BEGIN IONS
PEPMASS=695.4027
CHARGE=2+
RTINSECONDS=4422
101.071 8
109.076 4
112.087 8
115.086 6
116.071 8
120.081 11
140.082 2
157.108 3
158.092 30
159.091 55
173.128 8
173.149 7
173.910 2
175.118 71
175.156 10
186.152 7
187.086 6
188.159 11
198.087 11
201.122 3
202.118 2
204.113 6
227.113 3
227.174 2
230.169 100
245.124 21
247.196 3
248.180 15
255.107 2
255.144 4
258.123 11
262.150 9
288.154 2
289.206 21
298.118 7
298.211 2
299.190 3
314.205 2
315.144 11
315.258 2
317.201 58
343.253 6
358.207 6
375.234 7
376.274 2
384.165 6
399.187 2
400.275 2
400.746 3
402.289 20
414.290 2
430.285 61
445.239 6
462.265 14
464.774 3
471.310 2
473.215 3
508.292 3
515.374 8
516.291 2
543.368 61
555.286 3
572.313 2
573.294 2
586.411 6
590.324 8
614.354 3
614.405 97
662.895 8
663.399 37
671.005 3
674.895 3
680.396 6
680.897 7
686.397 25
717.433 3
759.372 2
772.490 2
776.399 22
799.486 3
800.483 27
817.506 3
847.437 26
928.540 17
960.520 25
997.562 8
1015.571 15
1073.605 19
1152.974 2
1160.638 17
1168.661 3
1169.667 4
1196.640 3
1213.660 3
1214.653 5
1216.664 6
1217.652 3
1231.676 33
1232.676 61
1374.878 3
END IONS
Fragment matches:
- y1, 175.118
- y2, 262.150
- y3, 375.234
- y4, 462.265
- y5, 590.324
- y6, 776.399
- y7, 847.437
- y8, 960.520
- y9, 1073.605
- b1, 317.201
- b2, 430.285
- b3, 543.368
- b4, 614.405
- b5, 800.483
- b6, 928.540
- b7, 1015.571
- y1-H2O, 157.108
- y1-NH3, 158.092
- y2-NH3, 245.124
- y3-NH3, 358.207
- y4-NH3, 445.239
- y5-H2O, 572.313
- y5-NH3, 573.294
- y6-NH3, 759.372
- b7-H2O, 997.562
- a1, 289.206
- a2, 402.289
- a3, 515.374
- a4, 586.411
- a5, 772.490
- p-H2O++, 686.397
- internal-SL-CO, 173.128
- internal-SL, 201.122
- internal-LL, 227.174
- internal-AW, 258.123
- internal-SLS, 288.154
- internal-LLA, 298.211
- internal-WQ, 315.144
- internal-AWQS, 473.215
- imm. Q, 101.071
- imm. R-NH3, 112.087
- imm. W, 159.091
- tag ion, 230.169
Best hit: (tmt)-SLLAWQSLSR (0.99)
Mods: a TMT 6/10/11-plex tag on the N-terminus
Molecular formula: C60[13C]4H105N16[15N]O17
Precursor mass error: -5.1 ppm
Organism: Mus musculus
Observed mass: 1388.791 Da
Order taken from the database: none

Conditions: Biological source: Mus musculus. Recorded for this sample: material: CD4+ T cell blasts; extract: streptavidin affinity purification; mixed: p110δ-AviTag vs control pull-down, unstimulated vs TCR-stimulated. enzyme=trypsin. The spectra come from Q Exactive Plus, and fragmentation was by HCD.